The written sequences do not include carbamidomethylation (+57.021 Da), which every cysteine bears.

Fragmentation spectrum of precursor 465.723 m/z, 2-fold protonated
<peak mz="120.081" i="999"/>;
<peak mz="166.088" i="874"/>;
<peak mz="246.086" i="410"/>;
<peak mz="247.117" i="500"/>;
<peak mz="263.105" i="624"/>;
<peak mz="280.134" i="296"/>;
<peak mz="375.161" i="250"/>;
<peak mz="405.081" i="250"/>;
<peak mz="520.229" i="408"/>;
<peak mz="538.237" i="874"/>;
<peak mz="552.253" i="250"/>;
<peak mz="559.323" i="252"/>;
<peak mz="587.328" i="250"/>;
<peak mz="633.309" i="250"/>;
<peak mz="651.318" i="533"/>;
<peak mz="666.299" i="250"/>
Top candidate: VM[Oxidation]FSGLNF (confidence 90%)
Modifications: oxidation on M2
Formula: C43H63N9O12S
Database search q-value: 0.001
Order taken from the database: V1-G5
Peaks accounted for:
166.088,y_1
280.134,y_2
538.237,b_5
651.318,b_6
263.105,y_2-17
520.229,b_5-18
633.309,b_6-18
120.081,Imm-F

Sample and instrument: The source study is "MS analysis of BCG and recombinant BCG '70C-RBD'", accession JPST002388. The peptides result from digestion with trypsin. Instrument: TripleTOF 5600.